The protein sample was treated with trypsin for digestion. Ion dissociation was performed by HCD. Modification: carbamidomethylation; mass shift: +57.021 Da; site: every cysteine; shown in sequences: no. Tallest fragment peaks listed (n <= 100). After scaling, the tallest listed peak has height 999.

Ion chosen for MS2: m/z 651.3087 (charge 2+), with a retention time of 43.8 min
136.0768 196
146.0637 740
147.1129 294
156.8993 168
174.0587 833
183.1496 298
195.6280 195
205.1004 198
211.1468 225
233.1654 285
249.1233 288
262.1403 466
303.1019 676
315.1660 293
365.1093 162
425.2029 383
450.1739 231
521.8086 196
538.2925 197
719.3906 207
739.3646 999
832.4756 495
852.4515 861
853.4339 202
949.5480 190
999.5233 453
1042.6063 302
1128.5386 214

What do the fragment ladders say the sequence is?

The precursor, m/z 651.3087 with charge state 2+, has neutral mass 1300.603 Da.

From a start of water plus a proton (19.018), the y ions read from the C-terminal end:
y1 147.1129: +128.0951 = K
y2 262.1403: +115.0274 = D
y3 425.2029: +163.0626 = Y
y4 538.2925: +113.0896 = L/I
y6 739.3646: +201.0721 = maybe N + S; order not shown
y7 852.4515: +113.0869 = L/I
y8 999.5233: +147.0718 = F
Last y ion to MH+: 302.09 = a gap (residues unknown)

Stepping through the b ions from the N-terminus, beginning from a proton (1.007):
b1 174.0587: +173.0514 = M with the terminal +42.01
b2 303.1019: +129.0432 = E
b3 450.1739: +147.0720 = F

Reading, N- to C-terminus: [+42.0106]-MEFL<gap 201.0721>LYDK (unresolved stretches are given as masses). I and L are not distinguished.

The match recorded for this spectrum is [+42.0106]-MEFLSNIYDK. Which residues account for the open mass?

Gap 201.0721 -> SN (201.075)
Calculated mass 1300.601 Da; observed 1300.603 Da.

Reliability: 99%
Fragment matches:
imm Y: 136.08
a1: 146.06
y1: 147.11
b1: 174.06
y2: 262.14
b2: 303.10
int. LSN: 315.17
y3: 425.20
b3: 450.17
y4: 538.29
y6: 739.36
y7: 852.45
y8: 999.52
y9: 1128.54